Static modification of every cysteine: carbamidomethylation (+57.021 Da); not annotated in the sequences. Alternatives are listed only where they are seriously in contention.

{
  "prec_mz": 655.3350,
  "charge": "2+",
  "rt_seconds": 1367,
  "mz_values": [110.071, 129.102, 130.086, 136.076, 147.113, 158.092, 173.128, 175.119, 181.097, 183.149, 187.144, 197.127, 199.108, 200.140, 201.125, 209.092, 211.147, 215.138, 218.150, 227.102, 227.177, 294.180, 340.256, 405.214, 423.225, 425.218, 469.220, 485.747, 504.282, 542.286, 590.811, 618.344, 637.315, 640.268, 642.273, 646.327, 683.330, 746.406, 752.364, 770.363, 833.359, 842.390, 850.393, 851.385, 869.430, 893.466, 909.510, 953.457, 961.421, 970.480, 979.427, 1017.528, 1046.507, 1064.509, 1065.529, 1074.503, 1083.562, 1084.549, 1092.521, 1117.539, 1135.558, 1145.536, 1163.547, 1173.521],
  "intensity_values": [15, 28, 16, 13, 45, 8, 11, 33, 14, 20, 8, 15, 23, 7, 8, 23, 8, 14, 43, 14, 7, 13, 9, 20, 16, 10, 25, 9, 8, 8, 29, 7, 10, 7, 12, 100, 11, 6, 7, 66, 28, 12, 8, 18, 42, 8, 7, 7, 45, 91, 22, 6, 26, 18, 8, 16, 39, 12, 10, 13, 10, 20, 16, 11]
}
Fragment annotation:
646.327 → p-H2O++
970.480 → y9+
770.363 → y7+
961.421 → b9-H2O+
147.113 → y1+
218.150 → y2+
869.430 → y8+
1083.562 → y10+
590.811 → y11++
833.359 → b8-H2O+
129.102 → y1-H2O+
209.092 → b2-H2O+
199.108 → a2+
979.427 → b9+
1145.536 → b11-H2O+
851.385 → b8+
130.086 → y1-NH3+
1074.503 → b10-H2O+
1163.547 → b11+
423.225 → b4-H2O+
197.127 → int IT-H2O
215.138 → int IT
227.102 → b2+
683.330 → y6+
1135.558 → a11+
1092.521 → b10+
485.747 → y9++
542.286 → y10++
187.144 → int IT-CO
201.125 → y2-NH3+
200.140 → y2-H2O+
752.364 → y7-H2O+
953.457 → y9-NH3+
Top hit: EPITVSSDQIAK, carrying a sodium ion in place of a proton (+21.982 Da) at an undetermined site 0.90
From protein: Carbonic anhydrase 3 (CA3, Q3SZX4)
Organism: Bos taurus

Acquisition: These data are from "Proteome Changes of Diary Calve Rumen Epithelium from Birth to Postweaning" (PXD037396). In terms of species, the sample is from Bos taurus. Conditions of this sample: strain: Holstein; material: rumen epithelium. Proteins were subjected to digestion with trypsin. The spectra come from Q Exactive HF, and fragmentation was by HCD.